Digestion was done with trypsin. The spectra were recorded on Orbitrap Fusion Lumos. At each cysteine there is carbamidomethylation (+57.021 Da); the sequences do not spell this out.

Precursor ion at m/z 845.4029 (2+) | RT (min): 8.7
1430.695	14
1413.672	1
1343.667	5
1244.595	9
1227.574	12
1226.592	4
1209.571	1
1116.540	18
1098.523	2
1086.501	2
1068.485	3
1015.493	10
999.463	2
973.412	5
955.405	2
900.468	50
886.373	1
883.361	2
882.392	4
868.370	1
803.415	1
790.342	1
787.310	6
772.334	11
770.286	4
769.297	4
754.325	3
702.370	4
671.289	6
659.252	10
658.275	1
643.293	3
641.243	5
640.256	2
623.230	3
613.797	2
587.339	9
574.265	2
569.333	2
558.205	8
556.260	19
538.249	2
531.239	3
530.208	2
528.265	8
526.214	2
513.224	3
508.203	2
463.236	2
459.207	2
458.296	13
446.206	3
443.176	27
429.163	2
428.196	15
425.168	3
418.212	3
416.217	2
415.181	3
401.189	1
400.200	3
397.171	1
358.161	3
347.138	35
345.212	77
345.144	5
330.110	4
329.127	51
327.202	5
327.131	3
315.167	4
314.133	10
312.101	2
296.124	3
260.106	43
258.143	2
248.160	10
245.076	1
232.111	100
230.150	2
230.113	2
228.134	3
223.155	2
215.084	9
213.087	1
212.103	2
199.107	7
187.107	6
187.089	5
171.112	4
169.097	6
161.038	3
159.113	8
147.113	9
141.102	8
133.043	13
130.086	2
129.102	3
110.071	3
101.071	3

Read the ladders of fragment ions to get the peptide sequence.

The neutral mass calculated from the precursor m/z 845.4029 and charge 2+ is 1688.791 Da.

y series, read from the C-terminus, beginning at water plus a proton (19.018):
y1 147.113: +128.095 = K
y2 248.160: +101.047 = T
y3 345.212: +97.052 = P
y4 458.296: +113.084 = L/I
y5 587.339: +129.043 = E
y6 702.370: +115.031 = D
y7 803.415: +101.045 = T
y8 900.468: +97.053 = P
y9 1015.493: +115.025 = D
y10 1116.540: +101.047 = T
y11 1244.595: +128.055 = Q
y12 1343.667: +99.072 = V
y13 1430.695: +87.028 = S
The gap from the last y ion to the whole peptide (MH+) is 259.10, which corresponds to a mass that would fit C(+57.02) + V, or M + Q

b ions read from the N-terminal end; the starting point is a proton (1.007):
b2 260.106: +259.099 = a mass that would fit C(+57.02) + V, or M + Q
b3 347.138: +87.032 = S
b4 446.206: +99.068 = V
b5 574.265: +128.059 = Q
b7 790.342: +216.077 = a mass that would fit D + T, or E + S

These singly charged ions give only part of the sequence: <gap 259.099>SVQTDPTDELPTK. Read L as L or I.

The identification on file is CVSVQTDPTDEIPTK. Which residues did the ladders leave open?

259.099 Da is C[Carbamidomethyl]V, whose residues add up to 259.099.
Total: 1688.793 Da calculated, 1688.791 Da from the precursor.

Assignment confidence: confident
Labelled peaks:
147.113: y1
248.160: y2
345.212: y3
458.296: y4
587.339: y5
702.370: y6
803.415: y7
900.468: y8
1015.493: y9
1116.540: y10
1244.595: y11
1343.667: y12
1430.695: y13
260.106: b2
347.138: b3
446.206: b4
574.265: b5
790.342: b7
129.102: y1-H2O
130.086: y1-NH3
230.150: y2-H2O
327.202: y3-H2O
569.333: y5-H2O
1098.523: y10-H2O
1226.592: y11-H2O
1227.574: y11-NH3
613.797: y11-H2O++
1413.672: y13-NH3
329.127: b3-H2O
428.196: b4-H2O
556.260: b5-H2O
772.334: b7-H2O
133.043: a1
232.111: a2
418.212: a4
159.113: internal VS-CO
169.097: internal VS-H2O
171.112: internal PT-CO
187.107: internal VS
199.107: internal PT
212.103: internal QT-H2O
213.087: internal DP
228.134: internal VQ
230.113: internal QT
245.076: internal DE
296.124: internal TDP-H2O
314.133: internal TDP
315.167: internal SVQ
358.161: internal DEI
415.181: internal TDPT
429.163: internal DPTD
443.176: internal PTDE
459.207: internal TDEI
101.071: imm. Q